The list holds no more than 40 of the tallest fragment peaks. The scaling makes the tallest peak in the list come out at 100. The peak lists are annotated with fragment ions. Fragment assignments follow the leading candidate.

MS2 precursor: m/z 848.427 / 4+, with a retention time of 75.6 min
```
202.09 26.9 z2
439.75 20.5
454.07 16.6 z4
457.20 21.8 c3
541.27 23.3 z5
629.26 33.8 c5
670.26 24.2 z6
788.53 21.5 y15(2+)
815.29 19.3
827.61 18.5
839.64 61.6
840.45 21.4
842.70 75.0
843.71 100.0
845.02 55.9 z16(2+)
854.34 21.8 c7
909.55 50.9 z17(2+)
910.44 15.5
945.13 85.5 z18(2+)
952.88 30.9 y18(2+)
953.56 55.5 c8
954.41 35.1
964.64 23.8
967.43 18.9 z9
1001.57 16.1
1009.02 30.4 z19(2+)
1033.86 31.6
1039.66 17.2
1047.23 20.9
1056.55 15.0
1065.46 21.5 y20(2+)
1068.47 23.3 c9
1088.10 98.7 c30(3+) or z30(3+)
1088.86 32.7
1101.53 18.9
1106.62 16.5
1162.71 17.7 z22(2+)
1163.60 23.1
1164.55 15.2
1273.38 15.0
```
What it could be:
- LYYDGKPVDLPPQAEEVAGFFAALLESDHAK: confident
Modifications: none; Chemical formula: C157H232N36O48; Explained intensity: 53%; Backbone bonds with an ion: 16 of 30; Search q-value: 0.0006; Source protein: DNA topoisomerase 1 (TOP1, P04786); Residues: 168-198; Taxon: Saccharomyces cerevisiae; Observed mass: 3389.679 Da; Order taken from the database: L1-Y3, D4-G5, K6-P7, L10-P11, V17-A22, A23-L25, D28-H29, A30-K31

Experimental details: This one is from Saccharomyces cerevisiae. The proteins had been digested by trypsin. Note that the data were acquired on Orbitrap Fusion with EThcD fragmentation. Fragment tolerance: 0.5 m/z.